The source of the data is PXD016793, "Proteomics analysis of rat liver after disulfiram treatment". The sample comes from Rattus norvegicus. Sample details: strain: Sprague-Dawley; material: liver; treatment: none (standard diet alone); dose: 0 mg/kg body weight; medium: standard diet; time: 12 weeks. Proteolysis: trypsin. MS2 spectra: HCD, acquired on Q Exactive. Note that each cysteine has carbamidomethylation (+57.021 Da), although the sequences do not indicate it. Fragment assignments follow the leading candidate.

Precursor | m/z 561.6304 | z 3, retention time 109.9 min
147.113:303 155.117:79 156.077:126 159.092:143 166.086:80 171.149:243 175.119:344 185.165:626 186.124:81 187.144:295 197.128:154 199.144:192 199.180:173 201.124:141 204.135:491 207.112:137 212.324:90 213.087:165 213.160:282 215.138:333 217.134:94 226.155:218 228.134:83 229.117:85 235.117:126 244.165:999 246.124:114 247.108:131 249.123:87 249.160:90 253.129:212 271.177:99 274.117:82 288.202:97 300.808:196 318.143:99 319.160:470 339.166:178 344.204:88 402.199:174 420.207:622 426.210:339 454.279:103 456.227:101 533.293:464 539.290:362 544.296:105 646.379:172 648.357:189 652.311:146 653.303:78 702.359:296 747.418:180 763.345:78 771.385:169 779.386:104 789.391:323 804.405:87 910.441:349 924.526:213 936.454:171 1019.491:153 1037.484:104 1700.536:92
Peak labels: 420.21 (y4); 204.14 (y2); 319.16 (y3); 533.29 (y5); 539.29 (b5); 426.21 (b4); 789.39 (b7); 147.11 (y1); 702.36 (b6); 747.42 (y7); 402.20 (y4-18); 646.38 (y6); 936.45 (b8); 771.39 (b7-18); 1019.49 (b9-18); 186.12 (y2-18)
Possible identities:
* GRPDLYSFTLITN(deam)GK, secure
Modified residues: deamidation on N13
Molecular formula: C76H119N19O24
Calculated mass: 1681.8675 Da
Matched intensity: 36%
Order not shown by the fragments: G1-D4